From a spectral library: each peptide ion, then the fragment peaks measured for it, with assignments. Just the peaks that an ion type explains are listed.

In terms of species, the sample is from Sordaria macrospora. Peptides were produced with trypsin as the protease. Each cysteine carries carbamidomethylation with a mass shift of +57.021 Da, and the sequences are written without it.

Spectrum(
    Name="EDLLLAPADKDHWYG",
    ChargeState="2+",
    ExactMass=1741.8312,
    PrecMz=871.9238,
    mz=np.array([136.075, 159.091, 185.128, 199.181, 227.067, 227.176, 229.118, 245.076, 284.124, 324.145, 330.167, 340.150, 340.258, 342.201, 358.160, 412.219, 439.171, 443.253, 453.235, 455.284, 471.245, 527.245, 544.741, 556.332, 562.238, 566.319, 567.267, 580.268, 584.328, 627.369, 655.361, 659.836, 664.307, 677.262, 752.876, 805.362, 920.386, 991.422, 1070.459, 1088.479, 1141.500, 1159.515, 1181.601, 1272.598, 1318.668, 1385.690]),
    int=np.array([3.7, 12.7, 3.7, 6.3, 4.2, 12.1, 4.3, 25.3, 3.4, 5.2, 3.0, 12.3, 3.1, 9.8, 59.9, 2.6, 3.2, 9.1, 12.6, 4.6, 26.6, 3.4, 6.8, 5.6, 10.1, 2.4, 3.5, 5.4, 10.7, 3.1, 4.8, 5.8, 15.7, 3.3, 2.7, 9.9, 3.9, 4.8, 5.6, 100.0, 5.2, 49.4, 3.9, 31.1, 8.4, 3.7]),
    ann=["imm. Y", "imm. W", "int LA", "int LL-CO", "b2-H2O", "int LL", "int DL", "b2", "int PAD", "int HW", "a3", "b3-H2O", "int LLL", "int DLL", "b3", "int PADK", "int DHW", "a4", "b4-H2O", "int DLLL", "b4", "int PADKD", "y9(2+)", "a5", "y4", "b5-H2O", "int KDHW", "y10(2+)", "b5", "a6", "b6", "b12(2+)", "int PADKDH", "y5", "b13(2+)", "y6", "y7", "y8", "y9-H2O", "y9", "y10-H2O", "y10", "b11", "y11", "b12", "y12"]
)
P(correct): 99%

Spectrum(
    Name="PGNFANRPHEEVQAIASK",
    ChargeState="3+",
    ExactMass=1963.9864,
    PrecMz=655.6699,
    mz=np.array([147.113, 155.081, 185.129, 201.124, 216.134, 234.145, 241.129, 269.125, 305.182, 388.198, 399.166, 416.192, 418.265, 489.304, 496.245, 616.776, 649.995, 716.431, 738.852, 774.372, 845.469, 854.418, 866.437, 905.960, 934.480, 974.516, 1120.519, 1208.626, 1249.571, 1348.643, 1530.704, 1549.806]),
    int=np.array([44.1, 47.2, 4.5, 4.2, 19.3, 71.5, 5.0, 58.7, 66.2, 19.2, 6.0, 14.1, 21.4, 14.3, 5.3, 4.1, 17.2, 5.6, 24.6, 32.3, 9.0, 4.6, 6.4, 10.1, 11.6, 7.2, 8.4, 9.8, 55.1, 45.4, 45.0, 100.0]),
    ann=["y1", "b2", "int AI", "y4-NH3(2+)", "y2-H2O", "y2", "a3", "b3", "y3", "a4", "b4-NH3", "b4", "y4", "y5", "b9(2+)", "b11-NH3(2+)", "parent-NH3(3+)", "y7", "b13(2+)", "b14(2+)", "y8", "b8", "b16(2+)", "y16(2+)", "y17(2+)", "y9", "b10", "y11", "b11", "b12", "b14-NH3", "y14"]
)
P(correct): 99%